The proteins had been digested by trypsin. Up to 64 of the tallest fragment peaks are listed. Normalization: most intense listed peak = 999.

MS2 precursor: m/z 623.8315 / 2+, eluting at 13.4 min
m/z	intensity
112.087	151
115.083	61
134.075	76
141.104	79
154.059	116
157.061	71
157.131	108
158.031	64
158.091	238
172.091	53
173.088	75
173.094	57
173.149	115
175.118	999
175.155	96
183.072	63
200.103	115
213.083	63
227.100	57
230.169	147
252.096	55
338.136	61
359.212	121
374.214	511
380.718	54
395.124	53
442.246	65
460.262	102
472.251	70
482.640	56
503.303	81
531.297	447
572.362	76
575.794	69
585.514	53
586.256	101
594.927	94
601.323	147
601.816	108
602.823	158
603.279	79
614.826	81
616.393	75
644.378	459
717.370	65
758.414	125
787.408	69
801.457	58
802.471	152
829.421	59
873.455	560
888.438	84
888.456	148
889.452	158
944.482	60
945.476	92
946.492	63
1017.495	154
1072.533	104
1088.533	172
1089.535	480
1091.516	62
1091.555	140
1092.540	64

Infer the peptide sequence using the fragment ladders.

The neutral mass is 1245.648 Da for the 2+ precursor at m/z 623.8315.

Starting from water plus a proton (19.018), the y series reads from the C-terminus:
y1 175.118: +156.100 = R
y3 374.214: +199.096 = a gap consistent with A + Q
y5 603.279: +229.065 = a gap consistent with D + N
y7 787.408: +184.129 = a gap consistent with A + L/I
y8 888.456: +101.048 = T
From the final y ion to the whole peptide (MH+): 358.20 = E with the terminal +229.16

b ions, from the N-terminus, starting at a proton (1.007):
b1 359.212: +358.205 = E with the terminal +229.16
b2 460.262: +101.050 = T
b3 531.297: +71.035 = A
b4 644.378: +113.081 = L/I
b5 758.414: +114.036 = N
b6 873.455: +115.041 = D
b7 944.482: +71.027 = A
b8 1072.533: +128.051 = Q
Last b -> MH+ - H2O (whole peptide): 156.11 = R

(+229.16)-ETALNDAQR is the matched peptide, and its calculated mass is 1245.652 Da. Caveat: nothing in these steps tells L from I.

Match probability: 0.99
Peak assignments: 112.09 = imm(R-17) | 158.09 = y(1)-17 | 175.12 = y(1) | 200.10 = AQ internal | 230.17 = cleaved tag | 359.21 = b(1) | 374.21 = y(3) | 442.25 = b(2)-18 | 460.26 = b(2) | 503.30 = a(3) | 531.30 = b(3) | 586.26 = y(5)-17 | 603.28 = y(5) | 614.83 = p-18(2+) | 644.38 = b(4) | 758.41 = b(5) | 787.41 = y(7) | 873.46 = b(6) | 888.46 = y(8) | 889.45 = y(8)+i | 944.48 = b(7) | 1072.53 = b(8)